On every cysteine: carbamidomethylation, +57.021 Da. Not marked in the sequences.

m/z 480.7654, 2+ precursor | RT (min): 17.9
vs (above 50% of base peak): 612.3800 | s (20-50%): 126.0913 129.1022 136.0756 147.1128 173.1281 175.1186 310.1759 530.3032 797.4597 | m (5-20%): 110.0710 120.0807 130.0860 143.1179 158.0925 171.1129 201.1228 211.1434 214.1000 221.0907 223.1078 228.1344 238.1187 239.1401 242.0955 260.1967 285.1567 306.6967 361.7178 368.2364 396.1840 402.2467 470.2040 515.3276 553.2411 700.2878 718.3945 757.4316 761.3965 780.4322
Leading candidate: YGQPIQVR 99%
Chemical formula: C43H69N13O12
Theoretical neutral mass: 959.5189 Da
Precursor error: -2.7 ppm
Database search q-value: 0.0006
Source protein: Heat shock 70 kDa protein 4L (HSPA4L, A0A3Q1M7L5)
Residues: 868-875
Ions assigned: 136.08 (immonium Y), 158.09 (y1-NH3), 175.12 (y1), 221.09 (b2), 306.70 (y5²⁺), 402.25 (y3), 515.33 (y4), 612.38 (y5), 780.43 (y7-NH3), 797.46 (y7)

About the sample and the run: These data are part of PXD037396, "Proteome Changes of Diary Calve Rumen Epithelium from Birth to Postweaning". Material from Bos taurus was analysed. Proteins were subjected to digestion with trypsin. The peptide ions were fragmented by HCD; the mass spectrometer was Q Exactive HF.